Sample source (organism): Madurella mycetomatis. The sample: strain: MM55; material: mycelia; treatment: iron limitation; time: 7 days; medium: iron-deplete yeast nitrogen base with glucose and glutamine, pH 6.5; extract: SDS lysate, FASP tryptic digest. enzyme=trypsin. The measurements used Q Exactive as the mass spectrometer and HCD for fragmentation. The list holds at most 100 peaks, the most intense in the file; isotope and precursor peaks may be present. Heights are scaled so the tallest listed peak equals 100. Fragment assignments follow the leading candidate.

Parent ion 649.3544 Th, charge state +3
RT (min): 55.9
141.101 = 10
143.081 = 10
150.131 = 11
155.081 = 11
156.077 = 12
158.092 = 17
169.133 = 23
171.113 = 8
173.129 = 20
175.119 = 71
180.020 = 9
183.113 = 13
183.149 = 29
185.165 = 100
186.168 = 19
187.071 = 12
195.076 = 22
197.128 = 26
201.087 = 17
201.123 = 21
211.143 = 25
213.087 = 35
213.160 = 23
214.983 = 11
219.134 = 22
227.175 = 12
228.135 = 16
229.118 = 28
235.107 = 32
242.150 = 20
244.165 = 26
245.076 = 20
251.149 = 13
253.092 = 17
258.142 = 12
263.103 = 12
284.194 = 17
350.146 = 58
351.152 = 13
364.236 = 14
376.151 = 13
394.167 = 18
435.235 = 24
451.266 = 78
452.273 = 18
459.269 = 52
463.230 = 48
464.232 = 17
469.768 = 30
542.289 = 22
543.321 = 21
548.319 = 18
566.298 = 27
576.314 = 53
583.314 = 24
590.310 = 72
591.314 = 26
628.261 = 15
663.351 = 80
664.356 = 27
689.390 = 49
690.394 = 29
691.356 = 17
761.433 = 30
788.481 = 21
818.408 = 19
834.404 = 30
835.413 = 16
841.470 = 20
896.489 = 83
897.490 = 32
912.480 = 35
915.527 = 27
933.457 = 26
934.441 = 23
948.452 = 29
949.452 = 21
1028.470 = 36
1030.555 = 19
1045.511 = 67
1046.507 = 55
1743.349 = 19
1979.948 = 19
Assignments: y1 = 175.12 | y3 = 451.27 | y4 = 566.30 | y5 = 663.35 | y7 = 834.40 | y8 = 948.45 | y9 = 1045.51 | b2 = 213.16 | b7 = 788.48 | y1-NH3 = 158.09 | y9-NH3 = 1028.47 | b10-NH3^2 = 548.32 | a2 = 185.17 | int PDH = 350.15 | int HLL = 364.24 | int PDY = 376.15 | int PDHL = 463.23 | int PDHLL = 576.31 | a2+i = 186.17 | int PDH+i = 351.15 | y3+i = 452.27 | int PDHL+i = 464.23 | y5+i = 664.36 | y7+i = 835.41 | y8+i = 949.45 | y9+i = 1046.51
Top hit: IVPDHLLLPNGNPDYLR 0.99
Mods: none
Formula: C89H140N24O25
Monoisotopic mass: 1945.0421 Da
Intensity explained: 42%
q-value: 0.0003
Taxon: Madurella mycetomatis
Precursor neutral mass: 1945.041 Da
Stretches of unproven order: I1-V2, P3-L7, G11-N12, Y15-L16